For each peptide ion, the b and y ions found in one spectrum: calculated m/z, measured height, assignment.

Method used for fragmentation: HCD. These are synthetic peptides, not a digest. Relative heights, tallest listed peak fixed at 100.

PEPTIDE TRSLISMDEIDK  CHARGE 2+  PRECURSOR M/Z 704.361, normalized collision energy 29
147.113 46 y1
258.156 8 b2
262.140 78 y2
345.188 3 b3
375.224 27 y3
452.731 3 b8(2+)
458.272 6 b4
504.266 33 y4
517.253 9 b9(2+)
571.356 27 b5
619.293 9 y5
658.388 9 b6
789.429 13 b7
837.366 20 y7
904.456 66 b8
950.450 6 y8
1033.498 100 b9
1146.582 53 b10
1150.566 14 y10
1261.609 74 b11

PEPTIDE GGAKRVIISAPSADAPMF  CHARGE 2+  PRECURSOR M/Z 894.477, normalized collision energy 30
166.086 3 y1
297.127 19 y2
394.180 100 y3
465.217 14 y4
470.283 2 b5
477.298 3 b10(2+)
525.825 4 b11(2+)
569.352 5 b6
604.859 2 b13(2+)
662.373 28 b14(2+)
682.436 9 b7
697.891 20 b15(2+)
746.418 9 b16(2+)
795.520 15 b8
811.938 7 b17(2+)
835.365 13 y8
882.552 7 b9
906.403 1 y9
953.589 31 b10
1050.642 2 b11
1137.674 3 b12
1208.711 6 b13
1323.738 46 b14
1394.775 60 b15

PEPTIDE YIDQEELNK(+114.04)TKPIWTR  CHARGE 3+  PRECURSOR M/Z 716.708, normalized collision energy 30
175.119 5 y1
276.167 3 y2
277.155 11 b2
392.182 4 b3
462.246 5 y3
520.240 1 b4
572.335 2 y8(2+)
629.357 10 y9(2+)
649.283 1 b5
672.383 32 y5
685.899 11 y10(2+)
750.420 17 y11(2+)
800.478 7 y6
814.941 21 y12(2+)
878.971 14 y13(2+)
901.525 7 y7
936.484 100 y14(2+)
936.978 67 b14(2+)
993.026 8 y15(2+)
1143.663 3 y8
1257.706 3 y9

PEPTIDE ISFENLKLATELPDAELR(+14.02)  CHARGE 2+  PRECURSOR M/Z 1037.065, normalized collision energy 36
189.135 24 y1
201.123 8 b2
302.219 36 y2
348.192 3 b3
477.234 5 b4
502.298 60 y4
591.277 27 b5
685.388 4 y12(2+)
704.361 13 b6
714.378 36 y6
827.462 27 y7
832.456 3 b7
945.540 13 b8
956.505 22 y8
980.523 4 y17(2+)
1016.578 4 b9
1057.552 51 y9
1128.589 100 y10
1241.674 96 y11
1369.769 45 y12
1482.853 9 y13
1596.896 4 y14

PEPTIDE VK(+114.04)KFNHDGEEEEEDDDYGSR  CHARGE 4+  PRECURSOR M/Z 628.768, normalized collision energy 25
175.119 4 y1
241.622 7 y4(2+)
262.151 3 y2
319.172 49 y3
356.648 8 y6(2+)
414.162 22 y7(2+)
434.743 4 b6(2+)
476.557 15 b11(3+)
478.683 6 y8(2+)
482.236 44 y4
519.571 20 b12(3+)
562.585 9 b13(3+)
585.289 6 b9(2+)
597.263 23 y5
600.927 9 b14(3+)
649.810 28 b10(2+)
677.612 8 b16(3+)
712.290 29 y6
714.331 85 b11(2+)
778.852 100 b12(2+)
827.317 63 y7
843.374 48 b13(2+)
900.887 14 b14(2+)
956.359 22 y8
958.401 5 b15(2+)
1015.914 20 b16(2+)

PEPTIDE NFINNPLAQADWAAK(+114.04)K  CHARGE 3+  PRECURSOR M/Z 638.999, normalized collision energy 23
147.113 5 y1
262.119 39 b2
359.206 4 y5(2+)
375.203 21 b3
389.251 4 y2
416.719 2 y6(2+)
452.238 3 y7(2+)
460.288 11 y3
489.246 3 b4
516.267 4 y8(2+)
531.325 14 y4
551.786 5 y9(2+)
603.289 15 b5
608.328 2 y10(2+)
656.854 29 y11(2+)
700.341 5 b6
713.875 16 y12(2+)
717.404 14 y5
770.897 56 y13(2+)
813.425 6 b7
827.439 100 y14(2+)
832.431 21 y6
884.462 3 b8
900.973 4 y15(2+)
903.468 16 y7
1012.521 2 b9
1031.527 11 y8
1102.564 12 y9
1198.585 4 b11
1312.701 4 y11

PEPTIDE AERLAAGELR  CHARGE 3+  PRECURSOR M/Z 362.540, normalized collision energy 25
175.119 9 y1
179.098 3 b3(2+)
201.087 3 b2
235.640 2 b4(2+)
237.637 3 y4(2+)
271.158 6 b5(2+)
273.156 6 y5(2+)
288.203 44 y2
306.677 1 b6(2+)
357.188 15 b3
417.246 17 y3
443.267 27 y8(2+)
456.251 4 b9(2+)
470.272 22 b4
474.267 100 y4
507.788 52 y9(2+)
541.309 61 b5
545.304 63 y5
612.346 12 b6
616.341 7 y6
669.368 6 b7
729.425 1 y7

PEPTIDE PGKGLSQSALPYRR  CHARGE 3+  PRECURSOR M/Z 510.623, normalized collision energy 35
155.081 9 b2
175.119 25 y1
283.176 8 b3
296.172 7 y4(2+)
340.198 3 b4
352.714 1 y5(2+)
388.232 1 y6(2+)
431.748 3 y7(2+)
453.282 2 b5
495.778 5 y8(2+)
539.294 22 y9(2+)
591.336 14 y4
595.836 12 y10(2+)
624.346 100 y11(2+)
678.375 1 b13(2+)
688.394 23 y12(2+)
704.420 2 y5
716.905 83 y13(2+)
775.457 2 y6
826.442 2 b9
862.489 2 y7